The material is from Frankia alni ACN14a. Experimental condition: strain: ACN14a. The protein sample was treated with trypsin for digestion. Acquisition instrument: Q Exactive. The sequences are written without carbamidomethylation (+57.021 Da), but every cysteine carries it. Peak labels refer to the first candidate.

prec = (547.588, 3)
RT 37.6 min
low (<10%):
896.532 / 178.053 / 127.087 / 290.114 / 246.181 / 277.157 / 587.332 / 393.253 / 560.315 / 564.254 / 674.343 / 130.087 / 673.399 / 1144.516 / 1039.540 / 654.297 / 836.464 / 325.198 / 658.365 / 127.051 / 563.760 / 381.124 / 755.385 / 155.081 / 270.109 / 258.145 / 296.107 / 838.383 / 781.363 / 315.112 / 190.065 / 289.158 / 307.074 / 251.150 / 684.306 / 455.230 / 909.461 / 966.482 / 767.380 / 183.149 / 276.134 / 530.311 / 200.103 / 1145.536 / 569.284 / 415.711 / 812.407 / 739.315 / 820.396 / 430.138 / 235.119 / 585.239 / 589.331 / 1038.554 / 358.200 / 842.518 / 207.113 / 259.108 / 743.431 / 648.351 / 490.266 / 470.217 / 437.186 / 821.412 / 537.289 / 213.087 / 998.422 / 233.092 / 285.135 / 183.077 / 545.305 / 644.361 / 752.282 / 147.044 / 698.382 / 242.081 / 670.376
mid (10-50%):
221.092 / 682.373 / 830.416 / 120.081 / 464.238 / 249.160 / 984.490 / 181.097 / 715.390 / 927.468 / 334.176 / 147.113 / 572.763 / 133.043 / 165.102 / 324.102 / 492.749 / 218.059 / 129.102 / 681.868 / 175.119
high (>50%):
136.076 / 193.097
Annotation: 147.113 y1; 246.181 y2; 393.253 y3; 530.311 y4; 587.332 y5; 658.365 y6; 715.390 y7; 358.200 y7(2+); 830.416 y8; 415.711 y8(2+); 927.468 y9; 464.238 y9(2+); 984.490 y10; 492.749 y10(2+); 1144.516 y11; 572.763 y11(2+); 654.297 y12(2+); 221.092 b2; 334.176 b3; 129.102 y1-H2O; 130.087 y1-NH3; 564.254 y11-NH3(2+); 739.315 b14-NH3(2+); 193.097 a2; 127.087 int GP-CO; 155.081 int GP; 190.065 int CG-CO; 213.087 int PN(+0.98); 218.059 int CG; 249.160 int YL-CO; 270.109 int GPN(+0.98); 277.157 int YL; 285.135 int HF; 296.107 int YC-CO; 315.112 int CGP; 324.102 int YC; 381.124 int YCG; 430.138 int CGPN(+0.98); 437.186 int LYC; 120.081 Imm-F; 133.043 Imm-C(cam); 136.076 Imm-Y
Peptide: GYLYCGPN(+0.98)GAGHFVK
Confidence in the match: 99%
Formula: C75H105N19O21S; Monoisotopic mass: 1639.7453 Da; From protein: 6-phosphogluconate dehydrogenase (gnd, Q0RQF3); Location: 174-188; Protein's organism: Frankia alni; Residues whose order the peaks leave open: G1-Y2